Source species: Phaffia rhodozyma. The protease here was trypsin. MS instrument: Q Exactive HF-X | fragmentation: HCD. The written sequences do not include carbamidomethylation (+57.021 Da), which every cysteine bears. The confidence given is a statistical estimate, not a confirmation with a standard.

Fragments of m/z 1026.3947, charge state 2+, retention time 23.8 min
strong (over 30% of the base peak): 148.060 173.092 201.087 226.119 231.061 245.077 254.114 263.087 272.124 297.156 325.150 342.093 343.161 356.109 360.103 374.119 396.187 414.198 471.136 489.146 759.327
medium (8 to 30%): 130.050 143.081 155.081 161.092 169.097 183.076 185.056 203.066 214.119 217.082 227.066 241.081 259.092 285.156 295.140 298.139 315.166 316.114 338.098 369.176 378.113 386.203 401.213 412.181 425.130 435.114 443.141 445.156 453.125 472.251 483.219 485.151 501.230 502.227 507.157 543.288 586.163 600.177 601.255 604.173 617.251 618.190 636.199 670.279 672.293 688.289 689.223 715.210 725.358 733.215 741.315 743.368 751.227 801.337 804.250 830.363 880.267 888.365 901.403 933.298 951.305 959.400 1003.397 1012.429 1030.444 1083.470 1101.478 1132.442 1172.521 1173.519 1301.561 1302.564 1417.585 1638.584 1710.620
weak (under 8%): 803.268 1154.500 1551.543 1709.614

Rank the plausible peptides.
  EAAAASK[GG]GDDAAEDEEDDE [0.99]

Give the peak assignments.
245.077 = y2-H2O | 272.124 = b3 | 325.150 = b4-H2O | 201.087 = b2 | 148.060 = y1 | 263.087 = y2 | 343.161 = b4 | 254.114 = b3-H2O | 374.119 = internal EDE | 231.061 = internal DD | 360.103 = y3-H2O | 489.146 = y4-H2O | 356.109 = internal EDE-H2O | 396.187 = b5-H2O | 414.198 = b5 | 173.092 = a2 | 378.113 = y3 | 507.157 = y4 | 743.368 = b7 | 143.081 = internal AA | 733.215 = y6-H2O | 241.081 = internal EE-H2O | 214.119 = internal AAA | 259.092 = internal EE | 183.076 = b2-H2O | 1030.444 = b10 | 618.190 = y5-H2O | 401.213 = internal ASK[GG] | 285.156 = internal AAAA | 725.358 = b7-H2O | 1638.584 = y14 | 1101.478 = b11 | 483.219 = b6-H2O | 1302.564 = b13 iso1 | 386.203 = a5 | 1301.561 = b13 | 751.227 = y6 | 316.114 = internal AED | 1173.519 = b12 iso1 | 880.267 = y7 | 636.199 = y5 | 1172.521 = b12 | 315.166 = a4 | 951.305 = y8 | 203.066 = internal DD-CO | 502.227 = internal SK[GG]GD | 130.050 = y1-H2O | 1083.470 = b11-H2O | 933.298 = y8-H2O | 472.251 = internal AASK[GG] | 1710.620 = y15 iso1 | 1012.429 = b10-H2O | 501.230 = b6 | 445.156 = internal AEDE | 1154.500 = b12-H2O | 1709.614 = y15 | 1551.543 = y13

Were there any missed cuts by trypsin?
No.

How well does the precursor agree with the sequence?
The expected m/z is 1026.3934, making the error +1.2 ppm.

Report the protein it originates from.
40s ribosomal protein s9 (A0A0F7SN08), residues 177 to 195.